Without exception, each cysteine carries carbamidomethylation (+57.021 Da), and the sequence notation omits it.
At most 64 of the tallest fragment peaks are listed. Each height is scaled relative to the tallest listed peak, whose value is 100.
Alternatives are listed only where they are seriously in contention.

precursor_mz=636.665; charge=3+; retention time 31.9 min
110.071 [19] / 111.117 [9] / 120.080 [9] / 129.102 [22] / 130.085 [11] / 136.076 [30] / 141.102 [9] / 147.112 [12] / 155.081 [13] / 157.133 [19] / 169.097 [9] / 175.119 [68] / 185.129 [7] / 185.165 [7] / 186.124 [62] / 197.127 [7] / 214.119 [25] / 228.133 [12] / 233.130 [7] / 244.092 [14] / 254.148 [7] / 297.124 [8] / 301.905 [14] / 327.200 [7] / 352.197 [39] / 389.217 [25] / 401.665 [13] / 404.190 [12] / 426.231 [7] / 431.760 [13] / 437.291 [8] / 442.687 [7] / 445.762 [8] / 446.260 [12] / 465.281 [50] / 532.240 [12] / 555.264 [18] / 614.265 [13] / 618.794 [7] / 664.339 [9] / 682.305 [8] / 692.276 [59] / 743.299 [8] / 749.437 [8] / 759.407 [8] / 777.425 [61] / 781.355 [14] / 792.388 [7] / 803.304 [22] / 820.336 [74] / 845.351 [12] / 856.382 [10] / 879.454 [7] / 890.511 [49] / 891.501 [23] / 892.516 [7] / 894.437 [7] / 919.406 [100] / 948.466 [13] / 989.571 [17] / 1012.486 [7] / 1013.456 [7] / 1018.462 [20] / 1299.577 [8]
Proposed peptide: ITHLPTNIVVQCQNDR (confident)
Chemical formula: C80H134N26O26S
Theoretical neutral mass: 1906.9683 Da
Matched intensity: 57%
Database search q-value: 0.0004
Measured neutral mass: 1906.973 Da
Order taken from the database: I1-H3, P5-N7, N14-D15
Labelled peaks: 110.071 -> immonium H | 175.119 -> y1 | 197.127 -> b2-H2O | 228.133 -> int NI | 327.200 -> int NIV | 352.197 -> b3 | 389.217 -> b7^2 | 401.665 -> y6-H2O^2 | 404.190 -> y3 | 426.231 -> int LPTN | 445.762 -> b8^2 | 465.281 -> b4 | 532.240 -> y4 | 692.276 -> y5 | 759.407 -> b7-H2O | 777.425 -> b7 | 803.304 -> y6-NH3 | 820.336 -> y6 | 890.511 -> b8 | 919.406 -> y7 | 989.571 -> b9 | 1018.462 -> y8

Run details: The digest was prepared with trypsin. Tandem mass spectra were obtained on Q Exactive by means of HCD fragmentation.